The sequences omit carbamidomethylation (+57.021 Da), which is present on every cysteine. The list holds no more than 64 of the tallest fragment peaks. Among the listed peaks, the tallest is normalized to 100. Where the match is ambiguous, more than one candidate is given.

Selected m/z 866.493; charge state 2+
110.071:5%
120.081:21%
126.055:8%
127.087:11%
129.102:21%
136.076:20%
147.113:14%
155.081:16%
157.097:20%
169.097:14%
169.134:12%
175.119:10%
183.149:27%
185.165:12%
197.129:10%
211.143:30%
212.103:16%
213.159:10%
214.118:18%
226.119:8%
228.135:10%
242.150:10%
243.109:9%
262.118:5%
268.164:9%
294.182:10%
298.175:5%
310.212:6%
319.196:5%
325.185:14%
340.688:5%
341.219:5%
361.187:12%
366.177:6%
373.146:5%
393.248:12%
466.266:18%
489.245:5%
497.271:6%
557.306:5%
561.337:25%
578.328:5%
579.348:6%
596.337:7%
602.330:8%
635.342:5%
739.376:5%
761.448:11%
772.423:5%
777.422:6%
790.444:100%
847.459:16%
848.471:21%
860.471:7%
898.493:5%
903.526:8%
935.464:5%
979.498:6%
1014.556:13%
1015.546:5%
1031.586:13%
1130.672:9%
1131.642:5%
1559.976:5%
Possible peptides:
#1 VLQNFVQIPNIFATK | 0.99
Modifications: none; Calculated monoisotopic mass: 1730.9719 Da; Share of listed intensity explained: 40%; Order not shown by the fragments: V1-L2, N4-F5, P9-N10, A13-T14
Labelled peaks:
110.071:5% [n/a]
120.081:21% [Imm-F]
126.055:8% [n/a]
127.087:11% [n/a]
129.102:21% [y1-H2O+]
136.076:20% [n/a]
147.113:14% [y1+]
155.081:16% [n/a]
157.097:20% [n/a]
169.097:14% [n/a]
169.134:12% [n/a]
175.119:10% [n/a]
183.149:27% [n/a]
185.165:12% [a2+]
197.129:10% [n/a]
211.143:30% [n/a]
212.103:16% [n/a]
213.159:10% [b2+]
214.118:18% [n/a]
226.119:8% [n/a]
228.135:10% [n/a]
242.150:10% [n/a]
243.109:9% [n/a]
262.118:5% [n/a]
268.164:9% [n/a]
294.182:10% [n/a]
298.175:5% [n/a]
310.212:6% [n/a]
319.196:5% [y3+]
325.185:14% [internal-IPN]
340.688:5% [n/a]
341.219:5% [b3+]
361.187:12% [internal-NFV]
366.177:6% [n/a]
373.146:5% [n/a]
393.248:12% [n/a]
466.266:18% [y4+]
489.245:5% [internal-QNFV]
497.271:6% [n/a]
557.306:5% [n/a]
561.337:25% [y5-H2O+]
578.328:5% [n/a]
579.348:6% [y5+]
596.337:7% [n/a]
602.330:8% [b5+]
635.342:5% [n/a]
739.376:5% [n/a]
761.448:11% [n/a]
772.423:5% [n/a]
777.422:6% [n/a]
790.444:100% [y7+]
847.459:16% [n/a]
848.471:21% [n/a]
860.471:7% [n/a]
898.493:5% [n/a]
903.526:8% [y8+]
935.464:5% [n/a]
979.498:6% [n/a]
1014.556:13% [y9-NH3+]
1015.546:5% [n/a]
1031.586:13% [y9+]
1130.672:9% [n/a]
1131.642:5% [n/a]
1559.976:5% [n/a]

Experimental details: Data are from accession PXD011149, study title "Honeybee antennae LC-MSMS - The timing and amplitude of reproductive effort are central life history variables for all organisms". The sample material stems from Apis mellifera. Protease: trypsin. Mass spectrometer: Q Exactive.